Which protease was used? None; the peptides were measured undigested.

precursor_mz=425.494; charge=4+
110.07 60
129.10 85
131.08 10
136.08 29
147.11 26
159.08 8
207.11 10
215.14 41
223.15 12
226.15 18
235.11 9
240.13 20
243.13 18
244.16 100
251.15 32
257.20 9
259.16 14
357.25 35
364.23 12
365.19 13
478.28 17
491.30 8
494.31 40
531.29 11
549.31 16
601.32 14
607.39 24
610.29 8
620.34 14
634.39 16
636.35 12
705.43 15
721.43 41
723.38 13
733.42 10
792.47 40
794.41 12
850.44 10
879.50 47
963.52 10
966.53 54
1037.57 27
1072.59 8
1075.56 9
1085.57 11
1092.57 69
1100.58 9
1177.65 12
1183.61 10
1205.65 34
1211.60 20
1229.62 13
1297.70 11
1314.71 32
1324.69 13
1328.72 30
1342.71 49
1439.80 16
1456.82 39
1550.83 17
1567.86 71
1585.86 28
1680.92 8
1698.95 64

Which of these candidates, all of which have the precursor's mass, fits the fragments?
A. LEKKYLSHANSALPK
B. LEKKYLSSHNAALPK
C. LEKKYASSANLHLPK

LEKKYASSANLHLPK, candidate C. The b and y ions that match come to 11 for A, 11 for B and 18 for C.

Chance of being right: 0.99
Fragment assignments: 147.11 y1; 244.16 y2; 357.25 y3; 494.31 y4; 607.39 y5; 721.43 y6; 792.47 y7; 879.50 y8; 966.53 y9; 1037.57 y10; 1328.72 y12; 1456.82 y13; 1585.86 y14; 243.13 b2; 733.42 b6; 1092.57 b10; 1205.65 b11; 1342.71 b12; 129.10 y1-H2O; 226.15 y2-H2O; 1183.61 y11-NH3; 1439.80 y13-NH3; 1567.86 y14-H2O; 1324.69 b12-H2O; 215.14 a2; 705.43 a6; 1177.65 a11; 1314.71 a12; 1698.95 precursor; 131.08 internal AS-CO; 159.08 internal AS; 207.11 internal YA-CO; 223.15 internal LH-CO; 235.11 internal YA; 251.15 internal LH; 257.20 internal KK; 364.23 internal LHL; 365.19 internal NLH; 478.28 internal NLHL; 491.30 internal KKYA; 110.07 immonium H; 136.08 immonium Y